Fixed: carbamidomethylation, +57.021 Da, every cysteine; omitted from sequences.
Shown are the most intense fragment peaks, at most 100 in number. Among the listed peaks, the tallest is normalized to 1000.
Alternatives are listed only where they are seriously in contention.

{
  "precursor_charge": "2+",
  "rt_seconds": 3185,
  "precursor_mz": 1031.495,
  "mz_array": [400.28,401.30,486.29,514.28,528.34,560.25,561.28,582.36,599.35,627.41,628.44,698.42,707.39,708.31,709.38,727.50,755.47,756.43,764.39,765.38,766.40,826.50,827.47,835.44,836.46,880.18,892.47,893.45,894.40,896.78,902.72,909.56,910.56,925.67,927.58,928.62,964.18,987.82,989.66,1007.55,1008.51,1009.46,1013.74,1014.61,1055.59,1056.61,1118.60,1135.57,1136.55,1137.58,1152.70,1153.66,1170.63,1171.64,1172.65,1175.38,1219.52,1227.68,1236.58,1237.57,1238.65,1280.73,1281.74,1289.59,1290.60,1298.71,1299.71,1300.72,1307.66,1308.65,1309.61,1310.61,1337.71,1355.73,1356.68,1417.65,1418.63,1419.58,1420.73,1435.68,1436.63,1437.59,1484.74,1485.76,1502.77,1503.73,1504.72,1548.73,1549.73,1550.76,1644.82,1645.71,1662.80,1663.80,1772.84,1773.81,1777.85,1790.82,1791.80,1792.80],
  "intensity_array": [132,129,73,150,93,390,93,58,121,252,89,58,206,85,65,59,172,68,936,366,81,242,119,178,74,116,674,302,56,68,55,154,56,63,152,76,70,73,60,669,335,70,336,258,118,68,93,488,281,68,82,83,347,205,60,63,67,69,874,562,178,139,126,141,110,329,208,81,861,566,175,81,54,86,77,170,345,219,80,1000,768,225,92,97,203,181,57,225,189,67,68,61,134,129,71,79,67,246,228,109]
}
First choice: WVDLIQATQDGAGFCQPR (almost certain)
Formula: C90H136N26O28S
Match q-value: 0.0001
Protein: tRNA-binding domain-containing protein (CHLRE_03g145967v5, A0A2K3DVD7)
Observed mass: 2060.975 Da
Stretches of unproven order: W1-L4, P17-R18
Ion assignments: 400.28 is y3 | 486.29 is a4 | 514.28 is b4 | 560.25 is y4 | 561.28 is y4 13C | 599.35 is a5 | 627.41 is b5 | 628.44 is b5 13C | 707.39 is y5 | 708.31 is y5 13C | 727.50 is a6 | 755.47 is b6 | 756.43 is b6 13C | 764.39 is y6 | 765.38 is y6 13C | 826.50 is b7 | 827.47 is b7 13C | 835.44 is y7 | 836.46 is y7 13C | 892.47 is y8 | 893.45 is y8 13C | 909.56 is b8-H2O | 927.58 is b8 | 928.62 is b8 13C | 1007.55 is y9 | 1008.51 is y9 13C | 1055.59 is b9 | 1056.61 is b9 13C | 1135.57 is y10 | 1136.55 is y10 13C | 1152.70 is b10-H2O | 1153.66 is b10-NH3 | 1170.63 is b10 | 1171.64 is b10 13C | 1219.52 is y11-NH3 | 1227.68 is b11 | 1236.58 is y11 | 1237.57 is y11 13C | 1280.73 is b12-H2O | 1281.74 is b12-H2O 13C | 1289.59 is y12-H2O | 1298.71 is b12 | 1299.71 is b12 13C | 1307.66 is y12 | 1308.65 is y12 13C | 1337.71 is b13-H2O | 1355.73 is b13 | 1356.68 is b13 13C | 1417.65 is y13-H2O | 1418.63 is y13-NH3 | 1419.58 is y13-NH3 13C | 1435.68 is y13 | 1436.63 is y13 13C | 1484.74 is b14-H2O | 1485.76 is b14-NH3 | 1502.77 is b14 | 1503.73 is b14 13C | 1548.73 is y14 | 1549.73 is y14 13C | 1662.80 is b15 | 1663.80 is b15 13C | 1772.84 is b16-H2O | 1790.82 is b16 | 1791.80 is b16 13C

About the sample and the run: Origin (species): Chlamydomonas reinhardtii. Sample details: run type: fraction series; material: whole cells; fraction: 50. Digestion of the proteins employed trypsin. Peptide fragmentation: CID. The fragment scans are low resolution (about ±0.5 m/z).